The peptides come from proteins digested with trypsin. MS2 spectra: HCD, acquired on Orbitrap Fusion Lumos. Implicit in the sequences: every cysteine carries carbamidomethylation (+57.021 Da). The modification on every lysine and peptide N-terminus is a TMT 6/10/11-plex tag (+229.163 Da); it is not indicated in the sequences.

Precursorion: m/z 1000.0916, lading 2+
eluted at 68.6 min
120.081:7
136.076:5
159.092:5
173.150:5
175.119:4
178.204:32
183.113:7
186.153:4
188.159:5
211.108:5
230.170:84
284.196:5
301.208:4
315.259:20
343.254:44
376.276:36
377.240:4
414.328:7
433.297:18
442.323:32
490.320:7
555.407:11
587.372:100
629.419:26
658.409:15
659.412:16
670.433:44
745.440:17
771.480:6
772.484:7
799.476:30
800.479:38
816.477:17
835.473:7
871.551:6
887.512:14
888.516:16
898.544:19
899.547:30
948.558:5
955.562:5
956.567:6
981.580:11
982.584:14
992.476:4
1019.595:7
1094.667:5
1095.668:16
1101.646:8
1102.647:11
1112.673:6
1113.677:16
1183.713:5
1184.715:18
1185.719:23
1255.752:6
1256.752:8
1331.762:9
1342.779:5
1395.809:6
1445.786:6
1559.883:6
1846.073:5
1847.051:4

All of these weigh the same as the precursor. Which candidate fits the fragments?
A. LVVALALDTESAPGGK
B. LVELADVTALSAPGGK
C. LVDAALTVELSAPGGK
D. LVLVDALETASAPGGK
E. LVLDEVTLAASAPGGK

E, namely LVLDEVTLAASAPGGK. Matched b and y ions per candidate: 8 for A, 8 for B, 8 for C, 11 for D and 17 for E.

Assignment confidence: secure
Identified fragments: y4 at 587.372; tag ion at 230.170; b4 at 670.433; b1 at 343.254; y1 at 376.276; b2 at 442.323; b5 at 799.476; a1 at 315.259; b6 at 898.544; y2 at 433.297; y6 at 745.440; y7 at 816.477; y8 M+1 at 888.516; y5 at 658.409; y8 at 887.512; y9-H2O at 982.584; b7-H2O at 981.580; b3 at 555.407; y10 M+1 at 1102.647; y10 at 1101.646; y3 at 490.320; a2 at 414.328; b8 at 1112.673; a5 at 771.480; b8-H2O at 1094.667; b9 at 1183.713